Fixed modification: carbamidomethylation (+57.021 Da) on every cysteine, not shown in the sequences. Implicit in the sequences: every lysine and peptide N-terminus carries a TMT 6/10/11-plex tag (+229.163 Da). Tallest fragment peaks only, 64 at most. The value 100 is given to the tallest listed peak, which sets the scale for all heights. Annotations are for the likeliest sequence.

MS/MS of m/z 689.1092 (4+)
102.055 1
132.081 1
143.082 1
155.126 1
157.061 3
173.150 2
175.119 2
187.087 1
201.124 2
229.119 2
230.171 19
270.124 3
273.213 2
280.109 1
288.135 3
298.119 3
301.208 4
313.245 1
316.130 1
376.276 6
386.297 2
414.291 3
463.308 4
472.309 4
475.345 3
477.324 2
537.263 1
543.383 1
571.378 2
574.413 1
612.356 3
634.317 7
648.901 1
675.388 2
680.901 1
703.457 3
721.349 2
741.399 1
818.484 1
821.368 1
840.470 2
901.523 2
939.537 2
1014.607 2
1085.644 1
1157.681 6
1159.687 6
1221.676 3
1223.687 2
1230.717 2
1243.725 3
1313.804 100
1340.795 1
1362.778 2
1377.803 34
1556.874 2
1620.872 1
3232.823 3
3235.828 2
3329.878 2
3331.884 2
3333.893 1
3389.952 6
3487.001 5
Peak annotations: {"intact tag": 230.171, "y6": 634.317, "y1": 175.119, "y7": 721.349, "b10-CH4SO": 1556.874, "y5": 537.263, "b5": 821.368, "b8-CH4SO": 1340.795, "b10": 1620.872, "E immonium": 102.055}
Interpretation: M[Oxidation]QNDSILKSELGNQSPSTSSR
Match confidence: 90%
Modifications: oxidation on M1
Elemental formula: C107[13C]8H195N31[15N]2O42S
Calculated mass: 2752.4067 Da
Intensity explained: 13%
Bond coverage: 6 of 20
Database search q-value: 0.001
Stretches of unproven order: M1-S5, I6-E10, L11-Q14, S17-S20

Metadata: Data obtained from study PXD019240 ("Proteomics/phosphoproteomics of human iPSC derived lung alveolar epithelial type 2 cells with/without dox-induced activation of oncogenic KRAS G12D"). The sample was obtained from Homo sapiens. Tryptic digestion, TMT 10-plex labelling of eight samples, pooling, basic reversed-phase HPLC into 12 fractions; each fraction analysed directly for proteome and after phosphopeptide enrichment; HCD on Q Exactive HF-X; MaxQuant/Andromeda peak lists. Conditions of this sample: strain: iPSC line with NKX2-1 GFP and SFTPC tdTomato reporters; material: iPSC-derived alveolar epithelial type 2 cells; genotype: doxycycline-inducible KRAS G12D in AAVS1; extract: whole proteome; tmt mix: doxycycline vs vehicle. The sample was digested using trypsin. MS used: Q Exactive HF-X. Processing: isotope clusters collapsed and converted to charge 1; other peaks left as measured.